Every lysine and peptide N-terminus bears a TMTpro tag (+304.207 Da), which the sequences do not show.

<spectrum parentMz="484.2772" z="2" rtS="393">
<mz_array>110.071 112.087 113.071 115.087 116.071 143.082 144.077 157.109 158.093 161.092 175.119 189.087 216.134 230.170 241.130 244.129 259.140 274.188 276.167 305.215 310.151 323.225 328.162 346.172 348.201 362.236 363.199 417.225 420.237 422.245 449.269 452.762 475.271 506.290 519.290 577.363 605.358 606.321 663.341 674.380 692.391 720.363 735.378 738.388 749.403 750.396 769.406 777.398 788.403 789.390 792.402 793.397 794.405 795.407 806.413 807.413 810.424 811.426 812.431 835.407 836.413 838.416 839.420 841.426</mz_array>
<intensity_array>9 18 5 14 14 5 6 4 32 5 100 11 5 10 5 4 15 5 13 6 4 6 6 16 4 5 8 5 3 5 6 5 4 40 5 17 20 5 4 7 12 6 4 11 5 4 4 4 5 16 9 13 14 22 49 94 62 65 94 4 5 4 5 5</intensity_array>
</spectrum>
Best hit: GSGVSTR [0.99]
Modified residues: only the fixed ones | Elemental formula: C33[13C]7H71N11[15N]2O14 | Calculated mass: 966.5419 Da | Precursor mass error: -2.1 ppm | Matched intensity: 34% | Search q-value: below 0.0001 | Protein match: Signal recognition particle subunit SRP54 (SRP54, P61011) | Position in protein: 409-415 | Neutral mass: 966.540 Da | Stretches of unproven order: none
Peak labels: 175.119: y1 | 506.290: b3 | 158.093: y1-NH3 | 605.358: b4 | 112.087: immonium R-NH3 | 577.363: a4 | 346.172: y3-NH3 | 259.140: y2-NH3 | 276.167: y2 | 692.391: b5 | 363.199: y3 | 674.380: b5-H2O | 449.269: b2 | 305.215: intact tag | 362.236: b1 | 606.321: y6 | 519.290: y5 | 157.109: y1-H2O | 244.129: int. SGV | 475.271: parent-H2O²⁺

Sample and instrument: The sample comes from Homo sapiens. Sample details: strain: LNCaP; material: nuclear lysate. Proteolytic enzyme: trypsin. MS/MS on Orbitrap Exploris 480, fragmentation by HCD.